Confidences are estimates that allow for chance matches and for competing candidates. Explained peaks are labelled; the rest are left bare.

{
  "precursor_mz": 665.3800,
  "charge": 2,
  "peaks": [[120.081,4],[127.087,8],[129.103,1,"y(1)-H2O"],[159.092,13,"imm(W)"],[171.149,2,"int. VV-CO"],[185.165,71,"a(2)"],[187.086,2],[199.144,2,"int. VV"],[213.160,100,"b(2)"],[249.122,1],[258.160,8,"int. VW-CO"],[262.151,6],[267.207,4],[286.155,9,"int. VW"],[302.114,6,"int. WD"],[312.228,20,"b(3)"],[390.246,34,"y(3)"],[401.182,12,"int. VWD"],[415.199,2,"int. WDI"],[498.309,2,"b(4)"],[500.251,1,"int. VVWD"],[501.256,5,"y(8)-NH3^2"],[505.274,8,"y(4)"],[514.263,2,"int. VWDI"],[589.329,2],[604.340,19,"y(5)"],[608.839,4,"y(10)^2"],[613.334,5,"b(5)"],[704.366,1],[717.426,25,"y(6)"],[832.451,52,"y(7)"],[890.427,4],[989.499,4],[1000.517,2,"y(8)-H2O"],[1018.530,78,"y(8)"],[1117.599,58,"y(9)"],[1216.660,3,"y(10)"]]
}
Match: IVVWDIVDSRK (prob. 0.99)
Formula: C61H100N16O17
Calculated monoisotopic mass: 1328.7452 Da
Precursor error: +0.2 ppm
Share of listed intensity explained: 94%
Backbone bonds with an ion: 8 of 10
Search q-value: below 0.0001
Source protein: tRNA-splicing endonuclease (endA2, A0A060HD49)
Precursor neutral mass: 1328.745 Da
Order taken from the database: S9-K11

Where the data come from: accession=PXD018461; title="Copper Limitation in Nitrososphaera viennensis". The specimen is from Nitrososphaera viennensis EN76. Sample conditions: strain: EN76; material: cells; treatment: copper limitation (TETA chelator); time: 13 days; extract: TRIzol protein extract. Protease used: trypsin. The data come from Q Exactive Plus. Fragments with a clear isotope pattern were recalculated as singly charged ions.